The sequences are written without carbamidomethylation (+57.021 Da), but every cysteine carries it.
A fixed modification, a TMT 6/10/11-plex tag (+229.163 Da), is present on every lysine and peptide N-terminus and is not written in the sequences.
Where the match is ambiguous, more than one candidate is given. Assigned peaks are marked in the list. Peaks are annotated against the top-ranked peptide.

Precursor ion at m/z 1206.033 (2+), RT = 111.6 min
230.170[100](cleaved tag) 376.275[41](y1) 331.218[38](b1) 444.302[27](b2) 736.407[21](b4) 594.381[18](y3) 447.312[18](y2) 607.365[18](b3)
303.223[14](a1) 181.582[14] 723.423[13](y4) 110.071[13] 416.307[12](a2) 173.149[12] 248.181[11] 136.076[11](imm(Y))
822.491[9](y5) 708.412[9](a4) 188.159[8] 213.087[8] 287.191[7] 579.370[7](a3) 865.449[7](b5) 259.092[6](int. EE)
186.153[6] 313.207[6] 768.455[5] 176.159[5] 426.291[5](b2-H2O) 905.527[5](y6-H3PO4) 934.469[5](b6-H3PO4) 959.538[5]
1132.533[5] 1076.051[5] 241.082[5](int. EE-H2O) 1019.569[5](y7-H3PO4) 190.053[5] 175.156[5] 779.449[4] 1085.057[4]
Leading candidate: TIYEES(+79.97)M(+15.99)DNT(+79.97)VEFAK, probability 0.99
Molecular formula: C93[13C]8H159N19[15N]2O40P2S
Theoretical neutral mass: 2410.0458 Da
Backbone bonds with an ion: 10 of 14
Protein: glutamate--cysteine ligase (PF3D7_0918900, Q8I2W4)
Protein's organism: Plasmodium falciparum
Order not shown by the fragments: S6-T10

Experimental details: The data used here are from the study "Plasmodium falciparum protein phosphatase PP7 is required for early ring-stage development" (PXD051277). The sample was taken from Plasmodium falciparum 3D7. Protease used: trypsin. The fragmentation method was HCD, and the measurements were made on Orbitrap Eclipse.